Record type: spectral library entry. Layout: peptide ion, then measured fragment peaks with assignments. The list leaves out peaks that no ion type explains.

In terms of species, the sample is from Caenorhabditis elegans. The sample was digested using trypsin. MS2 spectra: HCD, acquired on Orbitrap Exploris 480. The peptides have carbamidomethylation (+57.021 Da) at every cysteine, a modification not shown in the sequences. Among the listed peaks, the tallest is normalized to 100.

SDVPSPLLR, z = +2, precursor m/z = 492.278
157.096 <7> [int PS-CO] 169.131 <1> [int VP-CO] 175.071 <6> [a2] 175.118 <7> [y1] 185.091 <10> [int PS]
197.127 <2> [int VP] 203.065 <21> [b2] 249.672 <7> [y4²⁺] 302.133 <5> [b3] 341.714 <28> [y6²⁺]
391.249 <3> [y7²⁺] 481.308 <1> [y4-NH3] 498.337 <21> [y4] 585.370 <13> [y5] 664.407 <3> [y6-H2O]
665.398 <2> [y6-NH3] 682.420 <100> [y6] 781.485 <3> [y7]
Est. probability: 99%

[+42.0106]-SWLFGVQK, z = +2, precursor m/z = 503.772
129.102 <6> [y1-H2O] 147.113 <8> [y1] 157.096 <4> [int GV] 159.091 <100> [Imm-W] 257.159 <9> [y2-H2O]
258.144 <18> [y2-NH3] 275.169 <10> [y2] 298.117 <52> [b2-H2O] 316.128 <15> [b2] 374.237 <5> [y3]
429.214 <8> [b3] 430.736 <12> [y7-NH3²⁺] 431.257 <20> [y4] 578.327 <64> [y5] 691.411 <42> [y6]
877.496 <5> [y7]
Est. probability: 99%